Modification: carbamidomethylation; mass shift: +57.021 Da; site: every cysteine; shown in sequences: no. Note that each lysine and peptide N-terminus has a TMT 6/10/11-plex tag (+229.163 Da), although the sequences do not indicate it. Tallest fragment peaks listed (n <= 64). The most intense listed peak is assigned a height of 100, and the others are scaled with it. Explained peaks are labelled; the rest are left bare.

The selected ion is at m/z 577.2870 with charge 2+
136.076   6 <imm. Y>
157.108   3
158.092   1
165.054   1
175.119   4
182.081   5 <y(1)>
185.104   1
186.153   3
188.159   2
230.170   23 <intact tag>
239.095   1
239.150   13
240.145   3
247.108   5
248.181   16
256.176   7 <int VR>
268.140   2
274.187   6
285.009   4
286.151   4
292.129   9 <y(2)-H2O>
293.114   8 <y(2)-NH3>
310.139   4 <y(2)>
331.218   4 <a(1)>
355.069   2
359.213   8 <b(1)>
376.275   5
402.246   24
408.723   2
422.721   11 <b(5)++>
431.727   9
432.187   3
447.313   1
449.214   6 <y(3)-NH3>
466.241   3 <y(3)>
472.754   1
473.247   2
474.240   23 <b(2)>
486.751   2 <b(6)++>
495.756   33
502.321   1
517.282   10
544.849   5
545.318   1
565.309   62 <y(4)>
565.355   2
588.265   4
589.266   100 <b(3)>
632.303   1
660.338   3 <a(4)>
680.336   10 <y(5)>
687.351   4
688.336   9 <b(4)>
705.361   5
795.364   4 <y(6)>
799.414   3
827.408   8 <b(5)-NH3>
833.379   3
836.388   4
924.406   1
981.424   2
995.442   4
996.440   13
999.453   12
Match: EDDVRQY - 0.99
Modified residues: only the fixed ones; Elemental formula: C46[13C]4H77N12[15N]O18; Monoisotopic mass: 1152.5614 Da; Matched intensity: 58%; Cleavages seen: 6 of 6; From protein: Small ribosomal subunit protein eS6 (RPS6, P62753); Location: 150-156; Precursor neutral mass: 1152.559 Da; Cleavage: one end was not made by the enzyme

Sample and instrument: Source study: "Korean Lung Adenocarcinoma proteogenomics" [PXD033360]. Derived from Homo sapiens. Conditions of this sample: material: lung tissue; clinical group: never-smoker lung adenocarcinoma without EGFR or ALK alteration; extract: tryptic peptides, high-pH reversed-phase fraction, global proteome; fraction: 17. The proteins underwent trypsin digestion. Fragmentation: HCD; instrument: Q Exactive.